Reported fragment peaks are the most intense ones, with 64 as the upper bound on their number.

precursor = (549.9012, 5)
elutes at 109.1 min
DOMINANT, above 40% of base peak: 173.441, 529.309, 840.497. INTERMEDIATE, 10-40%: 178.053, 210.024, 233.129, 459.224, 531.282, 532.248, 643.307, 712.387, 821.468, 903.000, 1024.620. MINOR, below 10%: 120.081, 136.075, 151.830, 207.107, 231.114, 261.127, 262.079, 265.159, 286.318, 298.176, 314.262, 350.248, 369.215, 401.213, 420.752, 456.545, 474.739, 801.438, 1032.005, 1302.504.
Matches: {"EFLSPSLAPYSAIAHHALPTIPERK": "60%", "another sequence or form": "40%"}
Neutral mass: 2744.470 Da
Assigned peaks: y4 529.309 | y7 840.497 | y9 1024.620 | b4-H2O 459.224 | b6-H2O 643.307 | y7²⁺ 420.752 | y4²⁺ 265.159 | imm(F) 120.081 | int PSLA 369.215 | int LSP 298.176 | imm(Y) 136.075

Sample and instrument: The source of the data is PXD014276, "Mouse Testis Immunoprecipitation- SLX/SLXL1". The sample under study is from Mus musculus. Immunoprecipitation of SLX/SLXL1 from mouse testis lysate followed by mass spectrometry. Testes from wild type, Slx knockout, Slxl1 knockout and double knockout males were compared to identify interacting proteins. Recorded for this sample: material: testis lysate; treatment: SLX/SLXL1 antibody immunoprecipitation. The proteins had been digested by trypsin. Fragmentation was carried out by HCD.